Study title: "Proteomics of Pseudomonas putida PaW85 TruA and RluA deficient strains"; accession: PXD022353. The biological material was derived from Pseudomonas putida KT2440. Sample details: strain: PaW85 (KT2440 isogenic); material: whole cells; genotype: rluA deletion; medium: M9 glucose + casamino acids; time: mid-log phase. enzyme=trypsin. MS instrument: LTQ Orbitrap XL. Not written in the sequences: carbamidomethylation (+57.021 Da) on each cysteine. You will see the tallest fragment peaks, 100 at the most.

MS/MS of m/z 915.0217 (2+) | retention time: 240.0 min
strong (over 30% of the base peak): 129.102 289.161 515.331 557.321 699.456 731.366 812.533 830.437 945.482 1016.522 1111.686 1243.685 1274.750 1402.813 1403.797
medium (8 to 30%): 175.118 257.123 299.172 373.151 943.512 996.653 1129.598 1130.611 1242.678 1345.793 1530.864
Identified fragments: y1 = 175.118 | int QQ = 257.123 | b3 = 299.172 | y5 = 515.331 | y7 = 699.456 | y8 = 812.533 | y10 = 996.653 | y11 = 1111.686 | y12 = 1274.750 | y13 = 1345.793 | y14 = 1402.813 | y15 = 1530.864
Possible sequences: {"VAQQGAYDAIIALGAVIR": 0.90}
Elemental formula: C82H137N23O24 | Matched intensity: 46% | Bonds covered: 10 of 17 | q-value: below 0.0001 | Source protein: 6,7-dimethyl-8-ribityllumazine synthase (ribH, Q88QH6) | Protein positions: 68-85 | Neutral mass: 1828.029 Da | Residues the ladder does not order: V1-Q3, A9-I10, A12-L13, G14-I17